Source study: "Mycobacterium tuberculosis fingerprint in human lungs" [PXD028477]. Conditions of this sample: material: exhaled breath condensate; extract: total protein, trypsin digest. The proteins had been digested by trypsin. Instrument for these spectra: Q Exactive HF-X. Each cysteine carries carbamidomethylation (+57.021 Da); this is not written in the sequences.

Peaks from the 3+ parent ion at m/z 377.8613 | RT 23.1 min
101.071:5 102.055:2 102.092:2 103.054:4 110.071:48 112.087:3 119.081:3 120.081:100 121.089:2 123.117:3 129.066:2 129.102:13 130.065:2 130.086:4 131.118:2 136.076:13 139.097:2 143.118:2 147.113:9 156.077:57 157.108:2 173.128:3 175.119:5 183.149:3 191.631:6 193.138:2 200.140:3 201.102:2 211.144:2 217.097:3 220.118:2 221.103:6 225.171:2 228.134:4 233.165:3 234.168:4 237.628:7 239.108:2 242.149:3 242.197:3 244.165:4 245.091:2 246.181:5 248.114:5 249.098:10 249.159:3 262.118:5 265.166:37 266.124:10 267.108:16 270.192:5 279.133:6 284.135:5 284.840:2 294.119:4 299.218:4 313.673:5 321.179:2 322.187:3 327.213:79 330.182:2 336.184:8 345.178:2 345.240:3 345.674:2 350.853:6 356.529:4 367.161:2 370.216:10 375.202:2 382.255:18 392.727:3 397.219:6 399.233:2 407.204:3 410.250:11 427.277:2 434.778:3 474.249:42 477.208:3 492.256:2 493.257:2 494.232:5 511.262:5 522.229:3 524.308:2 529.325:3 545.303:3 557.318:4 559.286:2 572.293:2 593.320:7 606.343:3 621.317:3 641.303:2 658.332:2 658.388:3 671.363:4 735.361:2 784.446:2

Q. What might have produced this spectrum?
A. RLGM[Oxidation]FNIQH
Conf.: 99%

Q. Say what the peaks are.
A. Q immonium at 101.07, H immonium at 110.07, R-NH3 immonium at 112.09, F immonium at 120.08, y1 at 156.08, int NI-CO at 200.14, int NI at 228.13, b4++ at 237.63, int IQ at 242.15, a2 at 242.20, int FN at 262.12, y2-H2O at 266.12, y2-NH3 at 267.11, b2 at 270.19, y2 at 284.14, a3 at 299.22, b3 at 327.21, p-CH4SO+++ at 356.53, int FNI at 375.20, y3 at 397.22, b4-CH4SO at 410.25, b4 at 474.25, y4-NH3 at 494.23, y4 at 511.26, b5-CH4SO at 557.32, a5 at 593.32, b5 at 621.32, y5-NH3 at 641.30, y5 at 658.33, b6-CH4SO at 671.36, b6 at 735.36, b7-CH4SO at 784.45

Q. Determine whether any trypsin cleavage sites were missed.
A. The number of missed sites is 1: after R1.

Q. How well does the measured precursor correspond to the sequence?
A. Compared with the calculated m/z (377.8624), the error amounts to -3.0 ppm.